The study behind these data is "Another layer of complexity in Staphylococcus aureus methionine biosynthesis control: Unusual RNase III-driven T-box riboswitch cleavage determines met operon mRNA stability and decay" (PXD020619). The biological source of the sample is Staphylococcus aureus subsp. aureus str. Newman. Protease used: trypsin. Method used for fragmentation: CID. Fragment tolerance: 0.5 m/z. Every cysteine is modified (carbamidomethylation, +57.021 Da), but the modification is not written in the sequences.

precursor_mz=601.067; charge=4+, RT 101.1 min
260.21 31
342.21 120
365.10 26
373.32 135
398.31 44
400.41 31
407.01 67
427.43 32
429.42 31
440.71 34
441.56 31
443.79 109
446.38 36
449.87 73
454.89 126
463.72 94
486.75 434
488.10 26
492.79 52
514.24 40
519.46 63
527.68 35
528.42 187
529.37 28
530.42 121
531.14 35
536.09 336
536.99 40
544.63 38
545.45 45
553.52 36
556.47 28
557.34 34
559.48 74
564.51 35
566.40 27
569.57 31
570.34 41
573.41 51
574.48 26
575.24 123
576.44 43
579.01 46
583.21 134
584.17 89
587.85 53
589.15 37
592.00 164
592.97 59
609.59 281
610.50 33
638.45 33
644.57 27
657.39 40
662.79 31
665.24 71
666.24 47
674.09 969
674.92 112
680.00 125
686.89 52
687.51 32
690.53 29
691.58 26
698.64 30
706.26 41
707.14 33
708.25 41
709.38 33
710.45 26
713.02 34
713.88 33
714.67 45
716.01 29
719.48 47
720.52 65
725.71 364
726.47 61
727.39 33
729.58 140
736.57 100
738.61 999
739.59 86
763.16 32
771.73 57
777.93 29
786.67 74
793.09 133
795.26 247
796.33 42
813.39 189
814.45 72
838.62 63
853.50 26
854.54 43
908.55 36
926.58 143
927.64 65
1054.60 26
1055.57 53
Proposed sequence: NIHPTYSLEEFVNSLEKPRK - 99%
Mods: none | Formula: C108H169N29O33 | Monoisotopic mass: 2400.2438 Da | Matched intensity: 54% | Backbone bonds with an ion: 9 of 19 | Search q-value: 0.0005 | Precursor neutral mass: 2400.239 Da | Order not fixed by the main ion series: N1-I2, P4-S7, V12-E16, P18-K20
Ions assigned:
  400.41 y3+
  528.42 y4+
  536.09 y9++
  609.59 y10++
  674.09 y11++
  738.61 y12++
  795.26 y13++
  530.42 y13+++
  680.00 y17+++
  725.71 y18+++
  813.39 b7+
  926.58 b8+
  463.72 b8++
  1055.57 b9+
  729.58 y12-H2O++
  486.75 y8++ or y12-H2O+++
  529.37 y4+ M+1
  814.45 b7+ M+1
  927.64 b8+ M+1